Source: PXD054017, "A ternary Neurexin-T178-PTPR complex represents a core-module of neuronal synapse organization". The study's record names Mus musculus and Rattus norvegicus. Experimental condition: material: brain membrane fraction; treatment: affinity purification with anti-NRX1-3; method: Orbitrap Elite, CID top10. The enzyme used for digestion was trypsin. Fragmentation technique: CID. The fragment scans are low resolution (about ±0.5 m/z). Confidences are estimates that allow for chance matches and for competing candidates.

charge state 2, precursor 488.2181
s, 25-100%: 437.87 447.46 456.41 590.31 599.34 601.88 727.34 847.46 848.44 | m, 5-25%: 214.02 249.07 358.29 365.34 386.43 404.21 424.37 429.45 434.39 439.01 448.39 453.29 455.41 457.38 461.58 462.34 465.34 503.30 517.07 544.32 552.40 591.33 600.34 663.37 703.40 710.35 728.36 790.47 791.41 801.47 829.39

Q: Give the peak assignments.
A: [(365.34, "y3"), (599.34, "y5"), (727.34, "y6"), (437.87, "y7^2+"), (249.07, "b2"), (829.39, "b7"), (710.35, "y6-NH3"), (600.34, "y5 13C"), (728.36, "y6 13C")]

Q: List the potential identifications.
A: TM[Oxidation]QSM[Oxidation]FAK
Match confidence: 0.99
Runners-up: n/a

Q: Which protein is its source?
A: Isoform A of Receptor-type tyrosine-protein phosphatase delta (Ptprd, Q64487-2, Mus musculus), residues 396 to 403; it is shared, with other genes numbering 4.

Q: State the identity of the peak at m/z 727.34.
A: The peak at m/z 727.34 is the ion y6, which here means the last 6 residues (QSMFAK), charge 1+.

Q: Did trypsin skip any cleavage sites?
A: Zero missed sites.